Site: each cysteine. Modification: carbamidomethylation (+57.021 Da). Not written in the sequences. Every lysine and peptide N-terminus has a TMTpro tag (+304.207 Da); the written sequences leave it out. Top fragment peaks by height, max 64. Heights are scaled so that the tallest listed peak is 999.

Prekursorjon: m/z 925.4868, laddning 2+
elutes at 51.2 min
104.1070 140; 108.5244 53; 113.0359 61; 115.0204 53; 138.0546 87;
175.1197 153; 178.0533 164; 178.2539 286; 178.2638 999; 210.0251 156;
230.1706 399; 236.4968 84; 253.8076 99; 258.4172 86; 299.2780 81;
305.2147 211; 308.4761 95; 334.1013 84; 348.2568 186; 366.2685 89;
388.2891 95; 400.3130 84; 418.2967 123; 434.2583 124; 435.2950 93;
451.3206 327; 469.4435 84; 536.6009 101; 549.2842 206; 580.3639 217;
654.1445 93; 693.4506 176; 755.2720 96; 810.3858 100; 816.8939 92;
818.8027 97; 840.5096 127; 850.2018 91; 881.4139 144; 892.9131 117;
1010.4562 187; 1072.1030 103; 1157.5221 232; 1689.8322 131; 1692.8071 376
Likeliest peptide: EDSSSAEFLEK 99%
PTMs: only the fixed ones
Formula: C68[13C]14H130N14[15N]4O29
Monoisotopic mass: 1848.9602 Da
Precursor error: -0.6 ppm
Cleavages seen: 8 of 10
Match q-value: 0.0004
Measured neutral mass: 1848.959 Da
Stretches of unproven order: none
Fragment annotation: y1+ (451.3206); y2+ (580.3639); y3+ (693.4506); y4+ (840.5096); b1+ (434.2583); b2+ (549.2842); b5+ (810.3858); b6+ (881.4139); b7+ (1010.4562); b8+ (1157.5221); intact tag (305.2147)

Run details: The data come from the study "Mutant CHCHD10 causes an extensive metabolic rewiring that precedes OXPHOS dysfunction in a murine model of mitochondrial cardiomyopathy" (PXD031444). Sample source (organism): Mus musculus. Recorded for this sample: material: heart. Proteins were digested with trypsin. Mass spectrometer Orbitrap Fusion Lumos, fragmentation HCD.